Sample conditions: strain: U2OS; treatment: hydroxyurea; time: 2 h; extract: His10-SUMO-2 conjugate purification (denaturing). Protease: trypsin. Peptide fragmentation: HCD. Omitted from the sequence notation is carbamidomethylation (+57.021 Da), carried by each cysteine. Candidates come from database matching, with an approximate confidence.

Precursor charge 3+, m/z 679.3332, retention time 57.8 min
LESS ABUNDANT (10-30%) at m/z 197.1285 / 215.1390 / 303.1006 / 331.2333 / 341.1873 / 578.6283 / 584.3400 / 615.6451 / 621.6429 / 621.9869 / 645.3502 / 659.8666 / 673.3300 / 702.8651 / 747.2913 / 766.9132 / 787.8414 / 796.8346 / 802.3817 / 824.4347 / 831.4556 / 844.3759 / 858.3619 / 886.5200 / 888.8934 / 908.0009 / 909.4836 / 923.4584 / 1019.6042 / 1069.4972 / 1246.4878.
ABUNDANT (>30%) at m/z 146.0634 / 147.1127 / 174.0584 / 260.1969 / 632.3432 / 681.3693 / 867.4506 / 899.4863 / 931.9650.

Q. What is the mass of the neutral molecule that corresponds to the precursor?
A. 2034.978 Da [(m/z − 1.00728) × 3].

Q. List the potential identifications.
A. (ac)-MESNKDEAERCISIALK [secure]

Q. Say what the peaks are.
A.
| m/z | ion |
|---|---|
| 147.1127 | y1 |
| 260.1969 | y2 |
| 331.2333 | y3 |
| 645.3502 | y11²⁺ |
| 702.8651 | y12²⁺ |
| 766.9132 | y13²⁺ |
| 867.4506 | y15²⁺ |
| 931.9650 | y16²⁺ |
| 621.6429 | y16³⁺ |
| 174.0584 | b1 |
| 303.1006 | b2 |
| 747.2913 | b6 |
| 796.8346 | b13²⁺ |
| 888.8934 | b15²⁺ |
| 923.4584 | y16-NH3²⁺ |
| 787.8414 | b13-H2O²⁺ |
| 844.3759 | b14-H2O²⁺ |
| 146.0634 | a1 |
| 673.3300 | precursor-H2O³⁺ |